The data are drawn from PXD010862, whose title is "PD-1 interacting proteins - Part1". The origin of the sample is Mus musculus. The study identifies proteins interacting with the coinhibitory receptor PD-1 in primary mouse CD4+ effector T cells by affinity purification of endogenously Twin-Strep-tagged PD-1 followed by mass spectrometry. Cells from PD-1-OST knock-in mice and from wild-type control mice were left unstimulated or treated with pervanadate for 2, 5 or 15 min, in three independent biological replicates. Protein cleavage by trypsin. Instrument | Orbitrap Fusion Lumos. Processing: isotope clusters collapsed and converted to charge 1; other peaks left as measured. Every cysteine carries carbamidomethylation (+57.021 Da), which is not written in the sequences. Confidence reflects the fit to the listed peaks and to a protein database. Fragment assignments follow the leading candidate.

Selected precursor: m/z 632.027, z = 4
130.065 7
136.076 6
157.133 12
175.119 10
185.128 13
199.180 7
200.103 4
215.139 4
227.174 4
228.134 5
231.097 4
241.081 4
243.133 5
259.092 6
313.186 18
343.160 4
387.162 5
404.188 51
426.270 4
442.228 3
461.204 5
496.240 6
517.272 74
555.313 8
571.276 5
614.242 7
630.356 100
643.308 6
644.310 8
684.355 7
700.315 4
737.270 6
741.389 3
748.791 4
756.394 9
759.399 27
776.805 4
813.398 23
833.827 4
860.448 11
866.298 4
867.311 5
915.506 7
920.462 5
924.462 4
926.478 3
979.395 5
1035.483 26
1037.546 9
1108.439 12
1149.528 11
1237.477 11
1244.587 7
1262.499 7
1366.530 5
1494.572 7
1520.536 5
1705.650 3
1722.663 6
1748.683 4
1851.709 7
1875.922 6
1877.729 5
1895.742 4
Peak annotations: 175.12 [y1 +R] | 404.19 [y3 +ND] | 517.27 [y4 +I] | 630.36 [y5 +L] | 759.40 [y6 +E] | 860.45 [y7 +T] | 185.13 [b2 +IA] | 313.19 [b3 +Q] | 426.27 [b4 +L] | 555.31 [b5 +E] | 737.27 [b6 +E[+52.9115]] | 979.40 [b8 +EL] | 1108.44 [b9 +E] | 1237.48 [b10 +E] | 1366.53 [b11 +E] | 1494.57 [b12 +Q] | 1895.74 [b16] | 387.16 [y3-NH3] | 741.39 [y6-H2O] | 1748.68 [b15-H2O] | 1877.73 [b16-H2O] | 157.13 [a2] | 199.18 [internal-LI-CO] | 200.10 [internal-AQ] | 215.14 [internal-LE-CO] | 227.17 [internal-LI] | 228.13 [internal-IN] | 231.10 [internal-TE] | 241.08 [internal-EE-H2O] | 243.13 [internal-LE] | 259.09 [internal-EE] | 343.16 [internal-IND] | 442.23 [internal-AQLE]
Candidate: IAQLEEELEEEQGNTELINDR and an iron(III) ion in place of three protons (+52.911 Da), position not fixed by the fragments
Confidence in the match: 90%
Organism: Mus musculus
Neutral mass: 2524.079 Da